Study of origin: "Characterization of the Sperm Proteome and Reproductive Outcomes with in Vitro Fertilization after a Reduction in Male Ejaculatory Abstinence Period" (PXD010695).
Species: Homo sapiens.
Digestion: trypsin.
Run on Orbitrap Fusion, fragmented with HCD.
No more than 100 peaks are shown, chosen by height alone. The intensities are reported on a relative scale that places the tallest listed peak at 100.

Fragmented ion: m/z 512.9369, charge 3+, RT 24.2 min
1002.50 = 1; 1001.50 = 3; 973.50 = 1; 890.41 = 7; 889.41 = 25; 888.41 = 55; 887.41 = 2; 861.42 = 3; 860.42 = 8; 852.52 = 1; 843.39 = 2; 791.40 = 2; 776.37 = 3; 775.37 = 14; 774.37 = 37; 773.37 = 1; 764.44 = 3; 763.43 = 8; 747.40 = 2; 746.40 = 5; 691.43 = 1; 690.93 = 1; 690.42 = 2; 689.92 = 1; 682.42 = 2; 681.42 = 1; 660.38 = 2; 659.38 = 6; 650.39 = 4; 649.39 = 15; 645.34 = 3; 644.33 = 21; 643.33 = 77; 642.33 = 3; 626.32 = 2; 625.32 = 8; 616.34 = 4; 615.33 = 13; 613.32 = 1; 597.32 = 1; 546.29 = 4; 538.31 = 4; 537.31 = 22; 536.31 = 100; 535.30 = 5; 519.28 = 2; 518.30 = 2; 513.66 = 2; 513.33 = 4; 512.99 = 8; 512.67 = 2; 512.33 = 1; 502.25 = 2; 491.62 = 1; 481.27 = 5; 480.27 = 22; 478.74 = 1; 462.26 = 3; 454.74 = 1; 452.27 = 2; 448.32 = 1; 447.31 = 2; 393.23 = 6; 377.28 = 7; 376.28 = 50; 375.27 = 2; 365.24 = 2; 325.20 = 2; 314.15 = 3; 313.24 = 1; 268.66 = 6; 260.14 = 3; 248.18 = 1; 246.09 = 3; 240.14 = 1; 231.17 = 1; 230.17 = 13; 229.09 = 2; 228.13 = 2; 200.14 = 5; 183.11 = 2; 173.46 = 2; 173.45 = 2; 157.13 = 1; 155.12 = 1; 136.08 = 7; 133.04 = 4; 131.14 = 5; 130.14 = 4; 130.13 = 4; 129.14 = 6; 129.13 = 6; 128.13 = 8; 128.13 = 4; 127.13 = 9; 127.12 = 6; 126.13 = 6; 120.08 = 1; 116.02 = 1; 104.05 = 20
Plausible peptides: {"[+229.1629]-YSYMNIC[+57.0215]K[+229.1629]": "near certain"}
Chemical formula: C63[13C]8H111N13[15N]2O18S2 | Theoretical neutral mass: 1535.7882 Da | Mass error: +0.4 ppm | Matched intensity: 87% | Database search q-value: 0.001 | Protein match: Outer dense fiber protein 1 (ODF1, Q14990) | Protein positions: 166-173 | Species: Homo sapiens
What each peak is: {"536.31": "y2", "643.33": "b3", "888.41": "b5", "376.28": "y1", "774.37": "b4", "889.41": "b5 iso1", "480.27": "b2", "537.31": "y2 iso1", "644.33": "b3 iso1", "104.05": "imm(M)", "649.39": "y3", "775.37": "b4 iso1", "615.33": "a3", "230.17": "cleaved tag", "127.13": "reporter", "860.42": "a5", "763.43": "y4", "625.32": "b3-H2O", "128.13": "reporter", "377.28": "y1 iso1", "136.08": "imm(Y)", "890.41": "b5 iso2", "268.66": "y2 2+", "127.12": "reporter", "393.23": "b1", "126.13": "reporter", "129.14": "reporter", "129.13": "reporter", "200.14": "internal NI-CO", "131.14": "reporter", "481.27": "b2 iso1", "133.04": "imm(C(cam))", "650.39": "y3 iso1", "616.34": "a3 iso1", "130.13": "reporter", "128.13": "reporter", "130.14": "reporter", "246.09": "internal MN", "776.37": "b4 iso2", "1001.50": "b6", "645.34": "b3 iso2", "861.42": "a5 iso1", "462.26": "b2-H2O", "260.14": "y2-NH3 2+", "764.44": "y4 iso1", "626.32": "b3-H2O iso1", "518.30": "y2-H2O", "325.20": "y3 2+", "519.28": "y2-NH3", "228.13": "internal NI", "452.27": "a2", "365.24": "a1", "1002.50": "b6 iso1", "973.50": "a6", "231.17": "cleaved tag iso1"}